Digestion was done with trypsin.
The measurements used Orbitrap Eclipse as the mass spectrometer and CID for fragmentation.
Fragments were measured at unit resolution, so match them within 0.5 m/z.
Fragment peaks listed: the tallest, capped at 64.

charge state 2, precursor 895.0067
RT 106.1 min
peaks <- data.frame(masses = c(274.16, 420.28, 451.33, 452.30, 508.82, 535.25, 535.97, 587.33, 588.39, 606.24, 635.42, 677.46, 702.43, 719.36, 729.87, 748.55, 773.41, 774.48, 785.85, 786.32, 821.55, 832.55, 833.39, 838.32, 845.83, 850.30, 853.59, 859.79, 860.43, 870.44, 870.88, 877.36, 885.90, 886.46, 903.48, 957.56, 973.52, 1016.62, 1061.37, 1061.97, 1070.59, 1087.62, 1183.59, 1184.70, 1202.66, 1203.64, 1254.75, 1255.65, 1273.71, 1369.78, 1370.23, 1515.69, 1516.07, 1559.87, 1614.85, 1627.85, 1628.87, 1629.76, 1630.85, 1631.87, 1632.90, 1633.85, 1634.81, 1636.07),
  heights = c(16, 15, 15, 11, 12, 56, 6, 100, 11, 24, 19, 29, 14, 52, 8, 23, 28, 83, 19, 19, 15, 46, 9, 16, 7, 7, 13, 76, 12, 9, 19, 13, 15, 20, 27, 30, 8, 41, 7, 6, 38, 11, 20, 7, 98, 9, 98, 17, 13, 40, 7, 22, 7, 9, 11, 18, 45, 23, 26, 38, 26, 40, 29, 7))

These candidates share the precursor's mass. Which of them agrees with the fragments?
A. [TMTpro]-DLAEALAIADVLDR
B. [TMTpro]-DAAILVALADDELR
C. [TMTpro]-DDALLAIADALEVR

Choice C, [TMTpro]-DDALLAIADALEVR. Matched b and y ions: 3 for A, 4 for B and 23 for C.

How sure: firm
Matched peaks:
m/z 274.16: y2
m/z 587.33: y5
m/z 702.43: y6
m/z 773.41: y7
m/z 886.46: y8
m/z 957.56: y9
m/z 1070.59: y10
m/z 535.97: y10 2+
m/z 1183.59: y11
m/z 1254.75: y12
m/z 1369.78: y13
m/z 420.28: b1
m/z 535.25: b2
m/z 606.24: b3
m/z 719.36: b4
m/z 832.55: b5
m/z 903.48: b6
m/z 1016.62: b7
m/z 1087.62: b8
m/z 1202.66: b9
m/z 1273.71: b10
m/z 1515.69: b12
m/z 1614.85: b13
m/z 885.90: precursor-H2O 2+
m/z 588.39: y5 13C
m/z 833.39: b5 13C
m/z 1203.64: b9 13C